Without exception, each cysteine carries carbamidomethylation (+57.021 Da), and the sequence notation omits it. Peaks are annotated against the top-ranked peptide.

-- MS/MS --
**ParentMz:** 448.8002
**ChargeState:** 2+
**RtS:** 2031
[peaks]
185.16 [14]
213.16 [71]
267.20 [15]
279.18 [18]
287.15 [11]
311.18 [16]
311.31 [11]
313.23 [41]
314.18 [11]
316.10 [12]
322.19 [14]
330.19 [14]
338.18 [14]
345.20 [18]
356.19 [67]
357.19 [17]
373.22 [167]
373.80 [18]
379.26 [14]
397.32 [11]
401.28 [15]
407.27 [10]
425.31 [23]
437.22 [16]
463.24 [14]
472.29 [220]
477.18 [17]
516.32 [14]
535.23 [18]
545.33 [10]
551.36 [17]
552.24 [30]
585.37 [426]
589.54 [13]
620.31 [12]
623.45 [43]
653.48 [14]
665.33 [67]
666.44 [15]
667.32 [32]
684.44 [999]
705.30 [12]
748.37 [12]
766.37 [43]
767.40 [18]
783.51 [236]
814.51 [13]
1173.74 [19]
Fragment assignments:
684.44 y6
585.37 y5
783.51 y7
472.29 y4
373.22 y3
213.16 b2
356.19 y3-NH3
425.31 b4
397.32 a4
Suggested sequence: IVVLVPTR [99%]
Precursor error: +0.4 ppm; Share of listed intensity explained: 75%; Cleavages seen: 5 of 7; Order taken from the database: P6-R8

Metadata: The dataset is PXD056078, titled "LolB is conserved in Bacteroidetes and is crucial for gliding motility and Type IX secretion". Sample from Flavobacterium johnsoniae. The protein sample was treated with trypsin for digestion. Instrument of acquisition: timsTOF Pro.